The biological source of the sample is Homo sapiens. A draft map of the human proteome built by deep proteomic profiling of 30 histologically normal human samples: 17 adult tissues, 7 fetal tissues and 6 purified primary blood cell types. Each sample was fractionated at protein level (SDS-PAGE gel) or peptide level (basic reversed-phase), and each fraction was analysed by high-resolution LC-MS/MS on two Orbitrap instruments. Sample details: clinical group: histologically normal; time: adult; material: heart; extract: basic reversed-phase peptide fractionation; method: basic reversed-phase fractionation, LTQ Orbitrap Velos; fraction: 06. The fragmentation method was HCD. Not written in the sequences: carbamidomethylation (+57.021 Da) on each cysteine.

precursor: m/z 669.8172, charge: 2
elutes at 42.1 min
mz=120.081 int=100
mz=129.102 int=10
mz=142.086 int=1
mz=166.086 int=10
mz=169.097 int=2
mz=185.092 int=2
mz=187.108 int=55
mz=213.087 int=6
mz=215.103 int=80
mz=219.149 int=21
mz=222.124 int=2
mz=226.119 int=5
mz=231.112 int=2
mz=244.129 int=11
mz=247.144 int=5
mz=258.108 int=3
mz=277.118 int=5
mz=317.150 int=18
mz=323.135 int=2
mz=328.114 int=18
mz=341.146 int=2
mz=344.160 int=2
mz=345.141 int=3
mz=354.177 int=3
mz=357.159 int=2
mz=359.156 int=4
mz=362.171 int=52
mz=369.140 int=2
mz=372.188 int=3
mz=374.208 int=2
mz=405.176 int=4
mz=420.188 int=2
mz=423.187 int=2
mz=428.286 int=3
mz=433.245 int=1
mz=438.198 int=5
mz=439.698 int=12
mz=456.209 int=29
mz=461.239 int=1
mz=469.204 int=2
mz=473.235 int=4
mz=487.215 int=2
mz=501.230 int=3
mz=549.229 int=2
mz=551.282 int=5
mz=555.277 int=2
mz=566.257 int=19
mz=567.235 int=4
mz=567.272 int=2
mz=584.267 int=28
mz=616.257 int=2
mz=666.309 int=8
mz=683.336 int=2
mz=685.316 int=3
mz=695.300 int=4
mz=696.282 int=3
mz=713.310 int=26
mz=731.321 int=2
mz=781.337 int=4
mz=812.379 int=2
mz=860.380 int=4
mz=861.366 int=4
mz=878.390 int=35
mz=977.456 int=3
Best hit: DVFVPDDKQEF
Confidence in the match: 99%
Mass error: +4.4 ppm | Cleavages seen: 8 of 10 | Organism: Homo sapiens | Precursor neutral mass: 1337.620 Da
Peak labels: 120.081 (F immonium), 166.086 (y1), 185.092 (internal-PD-CO), 187.108 (a2), 213.087 (internal-PD), 215.103 (b2), 219.149 (internal-VF-CO), 244.129 (internal-DK), 247.144 (internal-VF), 258.108 (internal-QE), 277.118 (y2-H2O), 328.114 (internal-PDD), 344.160 (b3-H2O), 359.156 (internal-DDK), 362.171 (b3), 372.188 (internal-DKQ), 405.176 (y3-H2O), 423.187 (y3), 433.245 (a4), 439.698 (y7²⁺), 456.209 (internal-PDDK), 461.239 (b4), 487.215 (internal-DDKQ), 501.230 (internal-DKQE), 551.282 (y4), 584.267 (internal-PDDKQ), 666.309 (y5), 713.310 (internal-PDDKQE), 781.337 (y6), 860.380 (y7-H2O), 861.366 (y7-NH3), 878.390 (y7), 977.456 (y8)